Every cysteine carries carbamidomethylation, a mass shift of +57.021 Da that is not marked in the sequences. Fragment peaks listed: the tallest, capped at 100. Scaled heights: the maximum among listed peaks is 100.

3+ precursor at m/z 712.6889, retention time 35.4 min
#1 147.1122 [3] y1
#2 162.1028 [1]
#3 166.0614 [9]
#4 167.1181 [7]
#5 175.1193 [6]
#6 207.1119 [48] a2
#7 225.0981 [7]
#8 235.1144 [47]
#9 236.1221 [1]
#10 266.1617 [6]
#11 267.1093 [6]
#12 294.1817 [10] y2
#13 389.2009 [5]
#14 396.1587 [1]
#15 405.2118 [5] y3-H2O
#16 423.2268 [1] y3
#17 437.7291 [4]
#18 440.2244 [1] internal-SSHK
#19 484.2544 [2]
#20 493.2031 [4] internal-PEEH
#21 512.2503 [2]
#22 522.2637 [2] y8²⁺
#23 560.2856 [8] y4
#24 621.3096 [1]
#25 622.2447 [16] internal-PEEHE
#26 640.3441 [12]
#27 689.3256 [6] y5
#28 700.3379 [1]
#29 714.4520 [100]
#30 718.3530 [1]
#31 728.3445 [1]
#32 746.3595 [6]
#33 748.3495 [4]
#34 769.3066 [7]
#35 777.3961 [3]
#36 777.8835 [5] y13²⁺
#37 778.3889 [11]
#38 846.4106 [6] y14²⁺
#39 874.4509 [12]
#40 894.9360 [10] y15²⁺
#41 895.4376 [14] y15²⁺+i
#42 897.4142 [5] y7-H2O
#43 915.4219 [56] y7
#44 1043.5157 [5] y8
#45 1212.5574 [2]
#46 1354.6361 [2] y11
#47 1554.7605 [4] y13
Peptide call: AYIPHSLSSHKPEEHEFK
ID confidence: 99%
Chemical formula: C97H142N26O29; Precursor error: +0.6 ppm; Matched intensity: 44%

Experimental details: Species of origin: Arabidopsis thaliana. Recorded for this sample: strain: Col-0; material: roots; treatment: naphthyl acetic acid; dose: 5 µM; time: 3 days after treatment (17 days growth); medium: 0.3x Murashige and Skoog, 1% sucrose, liquid; extract: anti-GFP co-immunoprecipitation of crosslinked microsomes. The protease used was trypsin. Recorded on Q Exactive.